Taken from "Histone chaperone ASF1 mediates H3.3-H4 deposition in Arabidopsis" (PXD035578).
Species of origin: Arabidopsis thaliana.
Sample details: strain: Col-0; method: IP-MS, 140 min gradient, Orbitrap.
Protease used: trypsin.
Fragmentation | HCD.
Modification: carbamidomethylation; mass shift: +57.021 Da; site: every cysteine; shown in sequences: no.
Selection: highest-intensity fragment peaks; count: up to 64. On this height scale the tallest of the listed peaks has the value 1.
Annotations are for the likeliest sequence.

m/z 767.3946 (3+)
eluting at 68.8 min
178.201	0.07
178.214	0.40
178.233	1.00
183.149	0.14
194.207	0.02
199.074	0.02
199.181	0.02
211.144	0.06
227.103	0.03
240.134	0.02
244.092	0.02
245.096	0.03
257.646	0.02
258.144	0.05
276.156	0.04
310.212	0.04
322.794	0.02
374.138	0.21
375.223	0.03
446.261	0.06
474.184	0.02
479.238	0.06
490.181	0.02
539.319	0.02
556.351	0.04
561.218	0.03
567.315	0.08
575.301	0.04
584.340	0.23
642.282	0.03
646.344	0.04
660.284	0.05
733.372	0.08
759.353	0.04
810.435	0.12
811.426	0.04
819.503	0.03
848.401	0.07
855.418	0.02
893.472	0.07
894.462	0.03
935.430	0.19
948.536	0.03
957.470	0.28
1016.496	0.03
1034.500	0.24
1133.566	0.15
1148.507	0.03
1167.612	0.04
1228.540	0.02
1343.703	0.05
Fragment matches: 183.149 PL-CO internal, 211.144 PL internal, 227.103 PE internal, 244.092 EN internal, 245.096 M(+15.99)P internal, 258.144 y2-H2O+, 276.156 y2+, 310.212 PLV internal, 374.138 PEM(+15.99) internal, 375.223 y3+, 446.261 y4+, 479.238 b8++, 567.315 b5-NH3+, 575.301 y5+, 584.340 b5+, 646.344 y6+, 733.372 y7+, 810.435 b7+, 848.401 y8+, 893.472 b8-CH4SO+, 935.430 y9+, 957.470 b8+, 1016.496 y10-H2O+, 1034.500 y10+, 1133.566 y11+, 1167.612 b10+, 1343.703 y13+
Putative IDs:
1. KIENVPEM(+15.99)PLVVSDSAEAVEK (confidence 0.99)
Modifications: oxidation on M8
Chemical formula: C99H166N24O36S
Calculated mass: 2299.1617 Da
Matched intensity: 55%
Bonds covered: 13 of 20
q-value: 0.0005
Observed mass: 2299.162 Da
Cleavage: one end was not made by the enzyme
Order not shown by the fragments: K1-V5, P6-E7, P9-L10, E20-K21